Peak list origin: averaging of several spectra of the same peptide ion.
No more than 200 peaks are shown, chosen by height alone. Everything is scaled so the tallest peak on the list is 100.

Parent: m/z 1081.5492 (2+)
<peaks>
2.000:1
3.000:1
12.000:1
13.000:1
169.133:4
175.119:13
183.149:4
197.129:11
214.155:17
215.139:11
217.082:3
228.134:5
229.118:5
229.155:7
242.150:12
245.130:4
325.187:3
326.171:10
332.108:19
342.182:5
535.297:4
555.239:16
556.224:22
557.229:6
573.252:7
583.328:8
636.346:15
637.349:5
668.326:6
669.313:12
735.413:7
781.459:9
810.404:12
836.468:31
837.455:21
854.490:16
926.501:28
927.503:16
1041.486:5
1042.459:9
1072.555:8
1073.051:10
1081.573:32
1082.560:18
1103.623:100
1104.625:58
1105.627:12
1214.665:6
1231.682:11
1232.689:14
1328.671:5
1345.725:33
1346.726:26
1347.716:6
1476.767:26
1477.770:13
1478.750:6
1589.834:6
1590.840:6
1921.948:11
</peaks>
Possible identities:
* QLTDDLMNQPAVTVTNFVR: highly likely
* QITDDLMNQPAVTVTNFVR: less likely
Chemical formula: C93H152N26O31S
Monoisotopic mass: 2161.0838 Da
Intensity explained: 74%
Order taken from the database: Q1-L2, T3-D5, P10-V12, N16-V18
What each peak is, taking the likeliest candidate:
175.119,y1
535.297,y4
636.346,y5
735.413,y6
836.468,y7
1103.623,y10
1231.682,y11
1345.725,y12
1476.767,y13
1589.834,y14
242.150,b2
573.252,b5
1214.665,y11-NH3
325.187,b3-H2O
326.171,b3-NH3
555.239,b5-H2O
556.224,b5-NH3
668.326,b6-H2O
669.313,b6-NH3
1042.459,b9-NH3
214.155,a2
1072.555,precursor-H2O++
197.129,internal LT-H2O
215.139,internal LT
217.082,internal TD
229.118,internal DL
245.130,internal LM
332.108,internal TDD
557.229,b5-NH3 iso1
637.349,y5 iso1
1073.051,precursor-H2O++ iso1
1104.625,y10 iso1
1105.627,y10 iso2
1232.689,y11 iso1
1346.726,y12 iso1
1347.716,y12 iso2
1477.770,y13 iso1
1478.750,y13 iso2
1590.840,y14 iso1

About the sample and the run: Derived from Escherichia coli. Fragmentation used: HCD.